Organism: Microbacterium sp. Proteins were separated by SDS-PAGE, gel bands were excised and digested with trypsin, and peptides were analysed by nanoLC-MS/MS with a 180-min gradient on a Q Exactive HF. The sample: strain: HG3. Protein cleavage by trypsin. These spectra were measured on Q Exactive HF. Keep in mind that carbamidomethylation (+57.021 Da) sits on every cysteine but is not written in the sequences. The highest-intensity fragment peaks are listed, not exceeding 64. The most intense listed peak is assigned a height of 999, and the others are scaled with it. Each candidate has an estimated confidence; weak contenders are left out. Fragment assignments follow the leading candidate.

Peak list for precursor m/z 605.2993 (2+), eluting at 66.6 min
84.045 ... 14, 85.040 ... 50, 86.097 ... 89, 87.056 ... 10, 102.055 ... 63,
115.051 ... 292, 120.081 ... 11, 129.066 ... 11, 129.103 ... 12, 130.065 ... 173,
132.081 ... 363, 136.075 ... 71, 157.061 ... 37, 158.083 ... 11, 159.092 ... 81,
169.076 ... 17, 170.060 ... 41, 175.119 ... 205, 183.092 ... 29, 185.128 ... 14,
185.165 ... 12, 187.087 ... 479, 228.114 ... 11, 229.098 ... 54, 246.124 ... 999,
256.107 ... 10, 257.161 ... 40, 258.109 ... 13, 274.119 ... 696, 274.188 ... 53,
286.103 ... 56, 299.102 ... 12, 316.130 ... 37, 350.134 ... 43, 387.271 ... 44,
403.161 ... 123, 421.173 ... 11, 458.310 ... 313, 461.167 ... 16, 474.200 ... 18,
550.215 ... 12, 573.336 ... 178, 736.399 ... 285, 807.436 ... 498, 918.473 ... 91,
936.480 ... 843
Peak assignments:
246.124 a2
936.480 y8
274.119 b2
807.436 y7
458.310 y4
736.399 y6
175.119 y1
573.336 y5
403.161 b3
918.473 y8-H2O
86.097 L/I immonium
159.092 W immonium
136.075 Y immonium
102.055 E immonium
274.188 y2
387.271 y3
350.134 int AYD
257.161 y2-NH3
316.130 int WE
474.200 b4
84.045 E-H2O immonium
185.128 int AI
421.173 int AYDA
256.107 b2-H2O
Putative peptide: SWEAYDAIVR
Chance of being right: 0.99
PTMs: none
Chemical formula: C55H80N14O17
Monoisotopic mass: 1208.5826 Da
Precursor mass error: +1.2 ppm
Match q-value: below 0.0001
Neutral mass: 1208.584 Da
Residues whose order the peaks leave open: S1-W2